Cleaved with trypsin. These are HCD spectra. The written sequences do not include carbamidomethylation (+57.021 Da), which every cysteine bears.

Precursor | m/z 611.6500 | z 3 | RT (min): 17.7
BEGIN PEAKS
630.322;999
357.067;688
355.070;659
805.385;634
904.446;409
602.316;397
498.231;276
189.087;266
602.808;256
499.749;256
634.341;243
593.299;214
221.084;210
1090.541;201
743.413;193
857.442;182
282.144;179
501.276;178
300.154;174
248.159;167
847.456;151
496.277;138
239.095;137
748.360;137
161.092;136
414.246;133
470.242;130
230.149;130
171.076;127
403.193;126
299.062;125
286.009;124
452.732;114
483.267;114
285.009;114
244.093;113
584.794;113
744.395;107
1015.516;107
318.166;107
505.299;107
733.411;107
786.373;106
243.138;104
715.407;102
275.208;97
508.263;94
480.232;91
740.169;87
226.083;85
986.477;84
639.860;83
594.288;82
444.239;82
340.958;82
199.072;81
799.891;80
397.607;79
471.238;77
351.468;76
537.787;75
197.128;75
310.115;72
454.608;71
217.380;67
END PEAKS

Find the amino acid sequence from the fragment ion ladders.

The uncharged mass of the precursor at m/z 611.6500 (3+) is 1831.928 Da.

Reading from the C-terminal end, the y series starts at water plus a proton (19.018):
y2 275.208: +256.190 = maybe K + K
y4 505.299: +230.091 = a gap that may be E + T, or M + V (this step gives no order)
y5 634.341: +129.042 = E
y6 733.411: +99.070 = V
y7 847.456: +114.045 = N
y9 1090.541: +243.085 = a gap that may be D + Q, or E + N, or G + W (this step gives no order)
From: last y ion; to: whole peptide (MH+); difference: 742.39 = an unassigned stretch

Beginning at a proton (1.007), read the b ions from the N-terminus:
b 414.246: +413.239 = an unassigned stretch
b 501.276: +87.030 = S
b 630.322: +129.046 = E
b 743.413: +113.091 = L/I
b 857.442: +114.029 = N

b 857.442 plus y 847.456 differs from the neutral mass plus two protons by 129.04 = E

Partial sequence: [413.239]SELNENVE[230.091][256.190]. I and L are not distinguished.

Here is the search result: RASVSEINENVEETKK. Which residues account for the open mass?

RASV accounts for the 413.239 gap (calc. 413.239).
ET accounts for the 230.091 gap (calc. 230.090).
KK accounts for the 256.190 gap (calc. 256.190).
Whole peptide: calculated 1831.928 Da, measured 1831.928.

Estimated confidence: almost certain, 99%
Assignments: [(275.208, "y2"), (414.246, "b4"), (483.267, "b5-H2O"), (501.276, "b5"), (505.299, "y4"), (602.316, "y10^2+"), (630.322, "b6"), (634.341, "y5"), (715.407, "y6-H2O"), (733.411, "y6"), (743.413, "b7"), (847.456, "y7"), (857.442, "b8"), (1090.541, "y9")]